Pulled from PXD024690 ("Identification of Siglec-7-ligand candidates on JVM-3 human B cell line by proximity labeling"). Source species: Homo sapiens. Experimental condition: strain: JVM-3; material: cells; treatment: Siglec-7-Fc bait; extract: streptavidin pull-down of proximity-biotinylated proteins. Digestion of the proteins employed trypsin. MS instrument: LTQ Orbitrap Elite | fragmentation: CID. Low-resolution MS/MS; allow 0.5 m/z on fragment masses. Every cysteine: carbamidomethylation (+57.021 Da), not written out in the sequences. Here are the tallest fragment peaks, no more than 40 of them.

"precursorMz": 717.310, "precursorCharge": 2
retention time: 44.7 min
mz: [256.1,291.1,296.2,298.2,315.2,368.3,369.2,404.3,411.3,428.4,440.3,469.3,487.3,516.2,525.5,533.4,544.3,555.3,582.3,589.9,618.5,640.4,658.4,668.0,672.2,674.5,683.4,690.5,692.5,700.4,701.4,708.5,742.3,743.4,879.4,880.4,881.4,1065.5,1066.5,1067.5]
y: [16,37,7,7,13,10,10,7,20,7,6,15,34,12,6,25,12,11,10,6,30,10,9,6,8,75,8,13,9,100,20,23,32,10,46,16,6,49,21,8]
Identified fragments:
582.3  y5
742.3  y6 +C
879.4  y7 +H
440.3  y7(2+)
1065.5  y8 +W
533.4  y8(2+)
589.9  y9(2+) +I
618.5  y10(2+) +G
668.0  y11(2+) +V
256.1  b3 +(fo)-AVG
369.2  b4 +I
555.3  b5 +W
692.5  b6 +H
674.5  b6-H2O
708.5  precursor-H2O(2+)
743.4  y6 M+1
880.4  y7 M+1
1066.5  y8 M+1
Top candidate: (fo)-AVGIWHCGSCMK - very likely, 85%
Mods: formylation on the N-terminus
Theoretical neutral mass: 1432.6050 Da
Share of listed intensity explained: 52%
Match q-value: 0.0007
Protein match: Large ribosomal subunit protein eL43 (RPL37A, P61513)
Taxon: Homo sapiens
Stretches of unproven order: G8-K12